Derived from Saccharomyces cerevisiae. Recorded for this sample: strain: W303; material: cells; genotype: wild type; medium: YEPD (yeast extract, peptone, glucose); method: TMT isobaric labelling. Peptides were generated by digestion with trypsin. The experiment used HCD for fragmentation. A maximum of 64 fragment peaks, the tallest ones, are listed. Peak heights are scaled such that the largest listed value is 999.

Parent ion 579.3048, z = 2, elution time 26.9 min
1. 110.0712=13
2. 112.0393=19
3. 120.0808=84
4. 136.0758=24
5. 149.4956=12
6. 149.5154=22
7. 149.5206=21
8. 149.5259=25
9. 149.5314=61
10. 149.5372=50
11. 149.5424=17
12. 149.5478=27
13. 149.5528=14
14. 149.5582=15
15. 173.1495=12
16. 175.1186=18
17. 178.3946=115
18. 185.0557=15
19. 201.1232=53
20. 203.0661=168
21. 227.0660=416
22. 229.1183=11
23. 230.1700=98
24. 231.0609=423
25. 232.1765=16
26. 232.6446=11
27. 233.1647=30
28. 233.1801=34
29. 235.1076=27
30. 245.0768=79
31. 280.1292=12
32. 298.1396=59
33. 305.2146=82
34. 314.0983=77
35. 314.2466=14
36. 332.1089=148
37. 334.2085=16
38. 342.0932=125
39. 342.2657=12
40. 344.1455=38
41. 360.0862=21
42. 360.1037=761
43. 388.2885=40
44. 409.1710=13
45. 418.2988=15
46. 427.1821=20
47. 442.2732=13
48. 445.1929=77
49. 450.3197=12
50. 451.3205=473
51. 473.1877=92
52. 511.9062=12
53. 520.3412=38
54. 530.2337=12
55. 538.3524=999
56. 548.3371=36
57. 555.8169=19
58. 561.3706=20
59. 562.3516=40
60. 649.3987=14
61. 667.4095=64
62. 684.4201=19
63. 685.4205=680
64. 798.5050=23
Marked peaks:
451.3205 y1 +K[TMTpro]
538.3524 y2 +S
685.4205 y3 +F
798.5050 y4 +L
245.0768 b2 +[Acetyl]-SD
360.1037 b3 +D
473.1877 b4 +L
520.3412 y2-18
667.4095 y3-18
227.0660 b2-18
342.0932 b3-18
332.1089 a3
445.1929 a4
201.1232 DL-28 internal
203.0661 DD-28 internal
229.1183 DL internal
231.0609 DD internal
235.1076 FS internal
344.1455 DDL internal
120.0808 imm. F
305.2146 whole tag
Best match: [Acetyl]-SDDLFSK[TMTpro]
Confidence: secure, 98%
Mods: acetylation on the N-terminus and a TMTpro tag on K7
Formula: C45[13C]7H81N9[15N]2O18
Calculated mass: 1156.5937 Da
Precursor mass error: +1.2 ppm
Cleavages seen: 5 of 6
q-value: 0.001
Species: Saccharomyces cerevisiae
Precursor neutral mass: 1156.595 Da
Residues whose order the peaks leave open: S1-D2